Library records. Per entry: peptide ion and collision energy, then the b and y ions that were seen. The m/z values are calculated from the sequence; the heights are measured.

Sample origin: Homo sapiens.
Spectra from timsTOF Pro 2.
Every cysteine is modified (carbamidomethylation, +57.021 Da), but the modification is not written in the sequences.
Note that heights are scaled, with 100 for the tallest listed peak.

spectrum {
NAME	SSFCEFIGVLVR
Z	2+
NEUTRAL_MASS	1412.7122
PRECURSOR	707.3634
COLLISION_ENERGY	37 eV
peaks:
1. '274.187': 77 y2
2. '322.140': 71 b3
3. '387.271': 45 y3
4. '486.340': 53 y4
5. '543.361': 77 y5
6. '656.445': 98 y6
7. '758.281': 73 b6
8. '803.514': 61 y7
9. '871.365': 55 b7
10. '932.556': 100 y8
11. '1092.587': 30 y9
12. '1239.655': 37 y10
}

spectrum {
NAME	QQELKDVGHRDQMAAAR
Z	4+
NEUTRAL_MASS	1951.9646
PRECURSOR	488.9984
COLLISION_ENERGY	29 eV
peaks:
1. '317.193': 65 y3
2. '388.230': 57 y4
3. '459.732': 48 y8 2+
4. '528.262': 96 y9 2+
5. '556.773': 100 y10 2+
6. '606.307': 57 y11 2+
7. '647.329': 7 y6
8. '663.820': 83 y12 2+
9. '727.868': 46 y13 2+
10. '762.356': 60 y7
}

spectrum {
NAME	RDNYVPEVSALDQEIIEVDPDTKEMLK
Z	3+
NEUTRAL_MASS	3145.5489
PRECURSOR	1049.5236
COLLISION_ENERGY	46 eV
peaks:
1. '520.280': 71 y4
2. '530.757': 100 b9 2+
3. '648.310': 88 b5
4. '652.824': 97 y11 2+
5. '709.366': 77 y12 2+
6. '744.360': 91 b13 2+
7. '749.423': 65 y6
8. '808.881': 70 b14 2+
9. '864.450': 65 y7
10. '865.423': 95 b15 2+
11. '874.405': 9 b7
12. '921.965': 45 b16 2+
13. '961.502': 42 y8
14. '973.474': 68 b8
15. '986.487': 56 b17 2+
16. '1044.032': 73 y18 2+
17. '1060.506': 43 b9
18. '1076.529': 79 y9
19. '1093.534': 85 b19 2+
20. '1175.598': 36 y10
21. '1244.627': 48 b11
22. '1250.130': 46 y22 2+
23. '1304.640': 47 y11
24. '1359.654': 58 b12
25. '1417.724': 37 y12
26. '1444.187': 39 b25 2+
27. '1530.808': 22 y13
}

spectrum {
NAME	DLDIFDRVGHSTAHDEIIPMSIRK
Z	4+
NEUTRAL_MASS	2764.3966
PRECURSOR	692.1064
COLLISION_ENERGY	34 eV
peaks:
1. '344.145': 23 b3
2. '366.215': 27 y6 2+
3. '416.298': 26 y3
4. '422.757': 23 y7 2+
5. '457.229': 11 b4
6. '503.330': 23 y4
7. '584.791': 23 b10 2+
8. '604.298': 25 b5
9. '628.307': 12 b11 2+
10. '634.370': 16 y5
11. '669.864': 20 y11 2+
12. '719.325': 19 b6
13. '731.423': 100 y6
14. '782.879': 12 b14 2+
15. '799.422': 20 y14 2+
16. '840.392': 17 b15 2+
17. '844.507': 15 y7
18. '904.914': 20 b16 2+
19. '957.591': 19 y8
20. '961.456': 14 b17 2+
21. '1017.998': 22 b18 2+
22. '1031.516': 5 b9
23. '1086.634': 8 y9
24. '1168.575': 13 b10
25. '1201.661': 17 y10
26. '1427.691': 7 b13
}

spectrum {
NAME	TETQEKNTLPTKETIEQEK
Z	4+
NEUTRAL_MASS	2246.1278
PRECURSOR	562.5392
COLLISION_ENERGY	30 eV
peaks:
1. '276.155': 45 y2
2. '404.214': 39 y3
3. '416.196': 37 b7 2+
4. '466.720': 43 b8 2+
5. '502.767': 47 y8 2+
6. '533.257': 39 y4
7. '553.290': 36 y9 2+
8. '589.246': 52 b5
9. '601.817': 100 y10 2+
10. '646.341': 36 y5
11. '658.359': 55 y11 2+
12. '717.341': 28 b6
13. '747.388': 43 y6
14. '765.904': 56 y13 2+
15. '829.952': 76 y14 2+
16. '831.384': 20 b7
17. '876.431': 36 y7
18. '894.473': 23 y15 2+
19. '932.432': 27 b8
20. '958.502': 28 y16 2+
21. '1004.526': 8 y8
22. '1045.516': 15 b9
23. '1105.573': 27 y9
24. '1202.626': 18 y10
}

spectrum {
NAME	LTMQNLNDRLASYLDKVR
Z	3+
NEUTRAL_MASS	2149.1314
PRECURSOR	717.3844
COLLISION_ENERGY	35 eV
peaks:
1. '215.139': 14 b2
2. '274.187': 14 y2
3. '346.180': 11 b3
4. '397.232': 12 y6 2+
5. '402.282': 18 y3
6. '440.748': 16 y7 2+
7. '474.238': 16 b4
8. '476.267': 8 y8 2+
9. '517.309': 9 y4
10. '532.809': 17 y9 2+
11. '543.772': 14 b9 2+
12. '588.281': 17 b5
13. '600.314': 14 b10 2+
14. '610.859': 31 y10 2+
15. '630.393': 24 y5
16. '635.832': 14 b11 2+
17. '668.373': 34 y11 2+
18. '679.348': 20 b12 2+
19. '701.365': 9 b6
20. '725.394': 23 y12 2+
21. '760.880': 13 b13 2+
22. '781.936': 61 y13 2+
23. '793.457': 32 y6
24. '815.408': 7 b7
25. '838.958': 77 y14 2+
26. '874.935': 3 b15 2+
27. '880.489': 49 y7
28. '902.987': 100 y15 2+
29. '930.435': 21 b8
30. '951.526': 12 y8
31. '968.507': 59 y16 2+
32. '988.517': 11 b17 2+
33. '1019.031': 59 y17 2+
34. '1064.610': 4 y9
35. '1270.657': 4 b11
}

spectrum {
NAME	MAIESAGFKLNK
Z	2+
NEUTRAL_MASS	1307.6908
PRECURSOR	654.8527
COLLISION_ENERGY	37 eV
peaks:
1. '203.085': 51 b2
2. '261.156': 44 y2
3. '316.169': 7 b3
4. '374.240': 52 y3
5. '502.335': 73 y4
6. '603.281': 36 b6
7. '649.403': 13 y5
8. '706.425': 47 y6
9. '777.462': 58 y7
10. '864.494': 100 y8
11. '993.536': 68 y9
12. '1048.550': 15 b10
13. '1106.620': 33 y10
14. '1162.593': 44 b11
15. '1177.658': 35 y11
}

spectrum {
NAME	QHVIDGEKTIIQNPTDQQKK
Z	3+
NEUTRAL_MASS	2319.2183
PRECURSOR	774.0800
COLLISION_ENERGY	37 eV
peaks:
1. '266.125': 57 b2
2. '365.193': 50 b3
3. '531.325': 85 y4
4. '561.301': 78 b10 2+
5. '617.843': 57 b11 2+
6. '646.352': 38 y5
7. '681.872': 79 b12 2+
8. '707.388': 100 y12 2+
9. '738.894': 56 b13 2+
10. '844.452': 67 y7
11. '864.468': 62 y15 2+
12. '907.463': 46 b8
13. '921.981': 51 y16 2+
14. '958.495': 63 y8
15. '959.487': 66 b17 2+
16. '978.523': 79 y17 2+
17. '1028.058': 67 y18 2+
18. '1086.554': 56 y9
19. '1199.638': 48 y10
20. '1312.722': 81 y11
}

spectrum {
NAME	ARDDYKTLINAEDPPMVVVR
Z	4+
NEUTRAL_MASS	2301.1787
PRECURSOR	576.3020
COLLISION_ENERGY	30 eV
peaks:
1. '350.712': 45 y6 2+
2. '373.256': 39 y3
3. '399.239': 38 y7 2+
4. '425.706': 33 b7 2+
5. '458.199': 24 b4
6. '472.324': 26 y4
7. '482.248': 35 b8 2+
8. '538.790': 23 b9 2+
9. '595.812': 28 b10 2+
10. '603.365': 38 y5
11. '621.263': 19 b5
12. '631.330': 44 b11 2+
13. '700.417': 100 y6
14. '749.358': 27 b6
15. '753.365': 49 b13 2+
16. '777.421': 21 y14 2+
17. '797.470': 37 y7
18. '801.892': 23 b14 2+
19. '850.405': 11 b7
20. '850.418': 19 b15 2+
21. '912.497': 14 y8
22. '963.489': 12 b8
23. '965.472': 3 b17 2+
24. '1076.573': 45 b9
25. '1390.696': 7 b12
}

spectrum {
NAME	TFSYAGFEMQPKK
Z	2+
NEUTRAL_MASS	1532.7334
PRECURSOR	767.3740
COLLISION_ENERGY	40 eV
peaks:
1. '249.123': 48 b2
2. '336.155': 99 b3
3. '372.261': 89 y3
4. '499.219': 52 b4
5. '500.319': 43 y4
6. '570.256': 52 b5
7. '627.277': 47 b6
8. '631.360': 34 y5
9. '760.402': 72 y6
10. '903.388': 48 b8
11. '907.471': 31 y7
12. '964.492': 100 y8
13. '1035.529': 67 y9
14. '1162.487': 49 b10
15. '1198.593': 71 y10
16. '1285.625': 71 y11
17. '1432.693': 47 y12
}

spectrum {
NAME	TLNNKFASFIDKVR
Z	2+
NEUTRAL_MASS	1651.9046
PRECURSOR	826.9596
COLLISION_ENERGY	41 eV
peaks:
1. '329.182': 54 b3
2. '402.282': 23 y3
3. '443.225': 49 b4
4. '517.309': 45 y4
5. '571.320': 46 b5
6. '630.393': 39 y5
7. '718.388': 39 b6
8. '777.462': 56 y6
9. '789.425': 9 b7
10. '864.494': 51 y7
11. '876.457': 62 b8
12. '935.531': 41 y8
13. '1082.599': 32 y9
14. '1210.694': 100 y10
15. '1324.737': 46 y11
16. '1438.780': 26 y12
}

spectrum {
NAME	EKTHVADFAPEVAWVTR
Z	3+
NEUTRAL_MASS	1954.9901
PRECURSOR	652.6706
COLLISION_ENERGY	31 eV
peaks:
1. '375.235': 28 y3
2. '464.730': 35 b8 2+
3. '479.261': 92 y8 2+
4. '500.248': 27 b9 2+
5. '514.780': 65 y9 2+
6. '548.775': 19 b10 2+
7. '561.314': 23 y4
8. '595.320': 17 b5
9. '613.296': 43 b11 2+
10. '632.352': 43 y5
11. '662.830': 45 b12 2+
12. '666.357': 41 b6
13. '698.349': 26 b13 2+
14. '731.420': 100 y6
15. '781.384': 43 b7
16. '860.462': 32 y7
17. '928.452': 29 b8
18. '957.515': 61 y8
19. '999.489': 49 b9
20. '1028.552': 21 y9
}